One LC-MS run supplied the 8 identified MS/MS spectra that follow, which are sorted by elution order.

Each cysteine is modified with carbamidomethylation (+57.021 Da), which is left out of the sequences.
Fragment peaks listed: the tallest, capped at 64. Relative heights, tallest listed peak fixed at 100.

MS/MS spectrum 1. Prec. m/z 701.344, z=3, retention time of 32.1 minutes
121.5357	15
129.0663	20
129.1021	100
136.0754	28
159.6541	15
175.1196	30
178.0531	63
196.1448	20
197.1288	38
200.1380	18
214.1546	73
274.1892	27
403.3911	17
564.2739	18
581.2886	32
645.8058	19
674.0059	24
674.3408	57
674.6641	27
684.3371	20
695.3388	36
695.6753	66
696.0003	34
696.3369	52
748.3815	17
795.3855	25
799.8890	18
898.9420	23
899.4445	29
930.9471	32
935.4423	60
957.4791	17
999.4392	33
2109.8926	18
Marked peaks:
y1 +R: 175.1196
y2 +V: 274.1892
y4 +CF: 581.2886
y6 +VD: 795.3855
y8 +GM[+15.9949]: 999.4392
y9^2 +K: 564.2739
y10^2 +Y: 645.8058
y15^2: 930.9471
y8-CH4SO: 935.4423
y15-CH4SO^2: 898.9420
b8-H2O: 957.4791
a2: 214.1546
p-H2O^3: 695.3388
p-NH3^3: 695.6753
imm. Y: 136.0754
y15-CH4SO^2+i: 899.4445
Matches:
  QIAKDQQYKGM[+15.9949]VDCFVR - 99%
Backbone bonds with an ion: 8 of 16; Observed mass: 2101.010 Da; Order not fixed by the main ion series: Q1-I2, A3-Q7, G10-M11, V12-D13, C14-F15

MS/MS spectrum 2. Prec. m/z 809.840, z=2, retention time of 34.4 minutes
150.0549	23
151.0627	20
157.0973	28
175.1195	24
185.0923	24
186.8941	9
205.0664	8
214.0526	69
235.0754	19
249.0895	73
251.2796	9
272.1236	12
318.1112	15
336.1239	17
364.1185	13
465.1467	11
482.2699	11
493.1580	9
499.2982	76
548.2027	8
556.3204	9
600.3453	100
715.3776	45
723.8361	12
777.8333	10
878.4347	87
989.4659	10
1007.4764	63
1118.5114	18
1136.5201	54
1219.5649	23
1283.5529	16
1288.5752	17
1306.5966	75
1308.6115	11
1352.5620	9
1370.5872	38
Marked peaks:
y1 +R: 175.1195
y4 +PNL: 499.2982
y5 +T: 600.3453
y6 +D: 715.3776
y7 +Y: 878.4347
y8 +E: 1007.4764
y9 +E: 1136.5201
y10 +M[+15.9949]: 1283.5529
y11 +S: 1370.5872
b2 +TM[+15.9949]: 249.0895
b3 +S: 336.1239
y4-NH3: 482.2699
y8-H2O: 989.4659
y9-H2O: 1118.5114
y10-CH4SO: 1219.5649
y11-CH4SO: 1306.5966
b2-CH4SO: 185.0923
b3-CH4SO: 272.1236
b3-H2O: 318.1112
b4-H2O: 465.1467
b5-CH4SO: 548.2027
int M[+15.9949]S: 235.0754
int SM[+15.9949]E: 364.1185
int SM[+15.9949]EE: 493.1580
Matches:
  TM[+15.9949]SM[+15.9949]EEYDTPNLR - 99%
Backbone bonds with an ion: 9 of 12; Observed mass: 1617.665 Da; Order not fixed by the main ion series: T1-M2, P10-L12

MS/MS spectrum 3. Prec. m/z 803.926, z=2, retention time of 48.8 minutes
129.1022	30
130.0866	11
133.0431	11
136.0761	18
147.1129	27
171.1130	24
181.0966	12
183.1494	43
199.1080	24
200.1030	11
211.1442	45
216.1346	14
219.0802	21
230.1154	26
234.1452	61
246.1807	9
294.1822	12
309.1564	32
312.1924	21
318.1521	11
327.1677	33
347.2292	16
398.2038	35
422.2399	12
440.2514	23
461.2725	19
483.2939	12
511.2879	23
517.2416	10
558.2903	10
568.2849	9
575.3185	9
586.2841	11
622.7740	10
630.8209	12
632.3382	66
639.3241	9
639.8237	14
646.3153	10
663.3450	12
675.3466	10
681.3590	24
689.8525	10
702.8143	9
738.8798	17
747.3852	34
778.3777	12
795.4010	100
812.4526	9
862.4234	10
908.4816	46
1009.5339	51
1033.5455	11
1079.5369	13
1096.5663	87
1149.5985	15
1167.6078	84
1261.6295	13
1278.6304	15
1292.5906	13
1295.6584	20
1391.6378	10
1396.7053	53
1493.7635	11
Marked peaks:
y1 +K: 147.1129
y2 +S: 234.1452
y3 +I: 347.2292
y4 +N: 461.2725
y5 +N: 575.3185
y6 +G: 632.3382
y7 +Y: 795.4010
y7^2: 398.2038
y8 +L: 908.4816
y9 +T: 1009.5339
y10 +S: 1096.5663
y11 +A: 1167.6078
y12 +Q: 1295.6584
y13 +T: 1396.7053
y14 +P: 1493.7635
y14^2: 747.3852
b2 +LP: 211.1442
b3 +T: 312.1924
b4 +Q: 440.2514
b5 +A: 511.2879
b8 +STL: 812.4526
y1-H2O: 129.1022
y1-NH3: 130.0866
y2-H2O: 216.1346
y5-NH3: 558.2903
y7-NH3: 778.3777
y10-NH3: 1079.5369
y11-H2O: 1149.5985
y12-NH3: 1278.6304
y12-H2O^2: 639.3241
y12-NH3^2: 639.8237
y13-H2O^2: 689.8525
b3-H2O: 294.1822
b4-H2O: 422.2399
b7-H2O: 681.3590
a2: 183.1494
a5: 483.2939
int PT-CO: 171.1130
int PT-H2O: 181.0966
int PT: 199.1080
int QA: 200.1030
int TQ: 230.1154
int PTQ-H2O: 309.1564
int PTQ: 327.1677
int PTQAST: 586.2841
imm. Y: 136.0761
Matches:
  LPTQASTLYGNNISK - 99%
Backbone bonds with an ion: 14 of 14; Observed mass: 1605.837 Da; Order not fixed by the main ion series: none

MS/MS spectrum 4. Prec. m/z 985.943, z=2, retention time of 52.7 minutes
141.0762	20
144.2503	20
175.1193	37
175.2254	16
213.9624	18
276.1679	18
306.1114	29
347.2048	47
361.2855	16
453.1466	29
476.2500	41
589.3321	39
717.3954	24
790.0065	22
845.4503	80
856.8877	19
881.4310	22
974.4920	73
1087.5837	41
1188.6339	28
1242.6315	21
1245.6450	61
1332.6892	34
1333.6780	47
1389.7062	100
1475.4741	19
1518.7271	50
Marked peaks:
y1 +R: 175.1193
y2 +T: 276.1679
y3 +A: 347.2048
y4 +E: 476.2500
y5 +L: 589.3321
y6 +Q: 717.3954
y7 +Q: 845.4503
y8 +E: 974.4920
y9 +L: 1087.5837
y10 +T: 1188.6339
y11 +G: 1245.6450
y12 +S: 1332.6892
y13 +G: 1389.7062
y14 +E: 1518.7271
b3 +SAM[+15.9949]: 306.1114
b4 +M[+15.9949]: 453.1466
Matches:
  SAM[+15.9949]M[+15.9949]EGSGTLEQQLEATR - 99%
Backbone bonds with an ion: 15 of 17; Observed mass: 1969.871 Da; Order not fixed by the main ion series: S1-M3

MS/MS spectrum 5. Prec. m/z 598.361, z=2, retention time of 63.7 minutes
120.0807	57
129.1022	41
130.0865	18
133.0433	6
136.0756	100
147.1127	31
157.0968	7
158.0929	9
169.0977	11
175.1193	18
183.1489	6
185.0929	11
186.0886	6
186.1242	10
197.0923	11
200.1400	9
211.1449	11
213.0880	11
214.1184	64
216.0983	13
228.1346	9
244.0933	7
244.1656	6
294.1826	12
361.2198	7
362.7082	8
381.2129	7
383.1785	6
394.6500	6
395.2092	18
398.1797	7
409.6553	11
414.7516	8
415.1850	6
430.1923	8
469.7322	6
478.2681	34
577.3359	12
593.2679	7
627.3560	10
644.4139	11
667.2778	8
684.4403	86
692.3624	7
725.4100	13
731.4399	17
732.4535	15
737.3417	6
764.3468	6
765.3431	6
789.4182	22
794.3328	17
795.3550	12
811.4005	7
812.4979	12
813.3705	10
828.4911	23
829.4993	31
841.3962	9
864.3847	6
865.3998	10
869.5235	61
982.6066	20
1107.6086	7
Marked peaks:
y1 +R: 175.1193
y3 +SV: 361.2198
y6 +PII: 684.4403
y7 +Q: 812.4979
y8 +G: 869.5235
y9 +I: 982.6066
b2 +VN: 214.1184
y1-NH3: 158.0929
b2-NH3: 197.0923
a2: 186.1242
Matches:
  VNIGQPIISVR - 99%
Backbone bonds with an ion: 6 of 10; Observed mass: 1194.707 Da; Order not fixed by the main ion series: V1-N2, P6-I8, S9-V10

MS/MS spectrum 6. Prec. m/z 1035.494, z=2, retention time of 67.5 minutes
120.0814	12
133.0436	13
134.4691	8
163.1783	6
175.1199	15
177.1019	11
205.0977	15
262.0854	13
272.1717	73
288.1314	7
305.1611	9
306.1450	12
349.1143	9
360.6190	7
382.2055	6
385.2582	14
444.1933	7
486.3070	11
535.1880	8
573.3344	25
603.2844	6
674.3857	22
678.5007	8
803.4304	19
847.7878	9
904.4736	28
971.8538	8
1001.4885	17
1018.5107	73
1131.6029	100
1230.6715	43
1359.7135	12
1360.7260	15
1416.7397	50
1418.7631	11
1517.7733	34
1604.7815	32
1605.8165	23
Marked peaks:
y1 +R: 175.1199
y2 +P: 272.1717
y3 +I: 385.2582
y5 +TS: 573.3344
y6 +T: 674.3857
y7 +E: 803.4304
y8 +T: 904.4736
y9 +N: 1018.5107
y10 +L: 1131.6029
y11 +V: 1230.6715
y12 +E: 1359.7135
y13 +G: 1416.7397
y14 +T: 1517.7733
b2 +GF: 205.0977
b3 +T: 306.1450
y9-NH3: 1001.4885
b3-H2O: 288.1314
a2: 177.1019
int TC: 262.0854
imm. F: 120.0814
imm. C(cam): 133.0436
y12+i: 1360.7260
Matches:
  GFTCSTGEVLNTETTSIPR - 99%
Backbone bonds with an ion: 15 of 18; Observed mass: 2068.973 Da; Order not fixed by the main ion series: G1-F2, C4-S5, T15-S16

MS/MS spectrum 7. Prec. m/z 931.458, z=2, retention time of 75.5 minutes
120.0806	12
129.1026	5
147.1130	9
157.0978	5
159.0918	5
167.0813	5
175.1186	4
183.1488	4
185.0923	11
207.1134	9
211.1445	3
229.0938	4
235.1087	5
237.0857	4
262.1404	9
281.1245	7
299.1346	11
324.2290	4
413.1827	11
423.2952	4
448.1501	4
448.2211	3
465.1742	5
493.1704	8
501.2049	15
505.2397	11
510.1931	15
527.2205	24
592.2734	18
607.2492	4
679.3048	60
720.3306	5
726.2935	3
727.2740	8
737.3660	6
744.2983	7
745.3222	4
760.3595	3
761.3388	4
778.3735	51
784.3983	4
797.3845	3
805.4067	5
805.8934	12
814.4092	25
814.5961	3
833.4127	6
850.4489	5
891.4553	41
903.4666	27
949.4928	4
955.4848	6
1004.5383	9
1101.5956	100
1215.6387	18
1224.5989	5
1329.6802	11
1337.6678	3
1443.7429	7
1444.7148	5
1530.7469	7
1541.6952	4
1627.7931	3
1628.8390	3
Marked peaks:
y1 +K: 147.1130
y2 +D: 262.1404
y3 +W: 448.2211
y4 +G: 505.2397
y5 +S: 592.2734
y6 +S: 679.3048
y7 +V: 778.3735
y8 +I: 891.4553
y9 +I: 1004.5383
y10 +P: 1101.5956
y11 +N: 1215.6387
y12 +N: 1329.6802
y14 +SN: 1530.7469
y15^2 +P: 814.4092
b2 +FS: 235.1087
y1-H2O: 129.1026
y7-H2O: 760.3595
y15-H2O^2: 805.4067
y15-NH3^2: 805.8934
b7-NH3: 744.2983
a2: 207.1134
int SP-CO: 157.0978
int SP-H2O: 167.0813
int PI-CO: 183.1488
int SP: 185.0923
int PI: 211.1445
int NN: 229.0938
int PSN-H2O: 281.1245
int PSN: 299.1346
int PII: 324.2290
int PIIV: 423.2952
int PSNNN: 527.2205
imm. F: 120.0806
imm. W: 159.0918
Matches:
  FSPSNNNPIIVSSGWDK - 99%
Backbone bonds with an ion: 14 of 16; Observed mass: 1860.901 Da; Order not fixed by the main ion series: F1-S2, S4-N5

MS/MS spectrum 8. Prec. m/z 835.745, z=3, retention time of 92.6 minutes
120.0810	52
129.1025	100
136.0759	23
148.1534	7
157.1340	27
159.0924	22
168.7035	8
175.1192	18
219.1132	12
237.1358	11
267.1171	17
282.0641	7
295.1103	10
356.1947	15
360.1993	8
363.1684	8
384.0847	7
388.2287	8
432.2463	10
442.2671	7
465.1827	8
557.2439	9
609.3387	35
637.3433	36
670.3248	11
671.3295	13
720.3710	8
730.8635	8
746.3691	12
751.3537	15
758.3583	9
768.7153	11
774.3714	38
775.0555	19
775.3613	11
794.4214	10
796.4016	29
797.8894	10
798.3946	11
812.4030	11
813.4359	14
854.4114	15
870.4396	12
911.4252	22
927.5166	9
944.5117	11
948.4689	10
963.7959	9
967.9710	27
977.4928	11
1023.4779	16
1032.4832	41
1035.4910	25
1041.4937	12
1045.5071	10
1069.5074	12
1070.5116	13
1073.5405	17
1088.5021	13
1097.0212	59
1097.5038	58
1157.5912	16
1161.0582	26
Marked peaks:
y1 +R: 175.1192
y3 +NV: 388.2287
y10: 1157.5912
y12^2 +FR: 730.8635
y13^2 +M: 796.4016
y15^2 +DD: 911.4252
y16^2 +L: 967.9710
y17^2 +E: 1032.4832
y18^2 +E: 1097.0212
y19^2 +K: 1161.0582
y19^3: 774.3714
b4: 442.2671
b9: 1045.5071
y6-H2O: 758.3583
y17-H2O^2: 1023.4779
y18-NH3^2: 1088.5021
a2: 157.1340
imm. F: 120.0810
Matches:
  AIKEELDDMFRPLGNCLDNVR - 99%
Backbone bonds with an ion: 10 of 20; Observed mass: 2504.213 Da; Order not fixed by the main ion series: A1-I2, F10-R11, P12-D18, N19-V20

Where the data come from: Proteins were cut into peptides with trypsin. Source instrument: Q Exactive HF.